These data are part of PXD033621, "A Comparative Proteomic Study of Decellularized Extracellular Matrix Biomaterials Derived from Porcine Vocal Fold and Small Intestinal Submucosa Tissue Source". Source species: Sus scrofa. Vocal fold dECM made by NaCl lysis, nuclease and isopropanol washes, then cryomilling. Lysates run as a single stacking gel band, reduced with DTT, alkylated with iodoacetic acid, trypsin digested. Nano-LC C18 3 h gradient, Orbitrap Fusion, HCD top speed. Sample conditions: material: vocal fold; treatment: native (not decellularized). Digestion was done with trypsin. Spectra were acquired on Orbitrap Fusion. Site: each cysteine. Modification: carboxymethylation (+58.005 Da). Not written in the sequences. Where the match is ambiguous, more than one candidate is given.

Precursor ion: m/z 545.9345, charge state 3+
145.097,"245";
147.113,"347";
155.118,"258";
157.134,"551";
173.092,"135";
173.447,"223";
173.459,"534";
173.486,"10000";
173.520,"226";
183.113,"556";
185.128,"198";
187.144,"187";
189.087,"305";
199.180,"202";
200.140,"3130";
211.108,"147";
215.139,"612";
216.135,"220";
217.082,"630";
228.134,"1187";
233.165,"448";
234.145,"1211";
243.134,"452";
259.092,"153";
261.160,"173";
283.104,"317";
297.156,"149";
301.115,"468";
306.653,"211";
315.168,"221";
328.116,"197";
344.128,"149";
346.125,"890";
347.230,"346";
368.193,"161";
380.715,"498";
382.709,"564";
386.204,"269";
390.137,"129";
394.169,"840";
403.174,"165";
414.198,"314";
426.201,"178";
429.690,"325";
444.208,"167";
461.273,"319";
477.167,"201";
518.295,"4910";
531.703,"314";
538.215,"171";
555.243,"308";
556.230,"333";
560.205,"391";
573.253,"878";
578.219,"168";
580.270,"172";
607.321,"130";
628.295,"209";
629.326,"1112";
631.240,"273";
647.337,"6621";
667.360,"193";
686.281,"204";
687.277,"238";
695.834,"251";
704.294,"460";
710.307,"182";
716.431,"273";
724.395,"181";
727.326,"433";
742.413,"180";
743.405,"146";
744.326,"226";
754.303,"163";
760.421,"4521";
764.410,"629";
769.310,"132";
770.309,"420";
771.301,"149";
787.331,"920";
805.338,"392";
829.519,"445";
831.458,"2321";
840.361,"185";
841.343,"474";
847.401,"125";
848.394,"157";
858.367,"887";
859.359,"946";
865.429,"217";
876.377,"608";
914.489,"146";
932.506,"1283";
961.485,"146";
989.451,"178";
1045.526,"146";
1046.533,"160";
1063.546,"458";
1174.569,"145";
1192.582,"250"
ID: NLSEEMTALEGNLSK (99%)
Formula: C67H114N18O27S | Theoretical neutral mass: 1634.7822 Da | Explained intensity: 65% | Observed mass: 1634.782 Da
Annotated peaks: {"145.097": "internal-TA-CO", "147.113": "y1", "157.134": "internal-AL-CO", "173.092": "internal-TA", "185.128": "internal-AL", "189.087": "internal-SE-CO", "200.140": "a2", "211.108": "b2-NH3", "215.139": "internal-LE-CO", "216.135": "y2-H2O", "217.082": "internal-SE", "228.134": "b2", "234.145": "y2", "243.134": "internal-LE", "259.092": "internal-EE", "283.104": "internal-EGN-H2O", "297.156": "b3-H2O", "301.115": "internal-EGN", "315.168": "b3", "328.116": "internal-SEE-H2O", "346.125": "internal-SEE", "347.230": "y3", "380.715": "y7 2+", "414.198": "internal-LEGN", "426.201": "b4-H2O", "444.208": "b4", "461.273": "y4", "477.167": "internal-SEEM", "518.295": "y5", "555.243": "b5-H2O", "556.230": "b5-NH3", "573.253": "b5", "629.326": "y6-H2O", "647.337": "y6", "686.281": "b6-H2O", "695.834": "y13-H2O 2+", "704.294": "b6", "742.413": "y7-H2O", "760.421": "y7", "787.331": "b7-H2O", "805.338": "b7", "831.458": "y8", "858.367": "b8-H2O", "859.359": "b8-NH3", "876.377": "b8", "914.489": "y9-H2O", "932.506": "y9", "1045.526": "y10-H2O", "1046.533": "y10-H2O iso1", "1063.546": "y10", "1174.569": "y11-H2O", "1192.582": "y11"}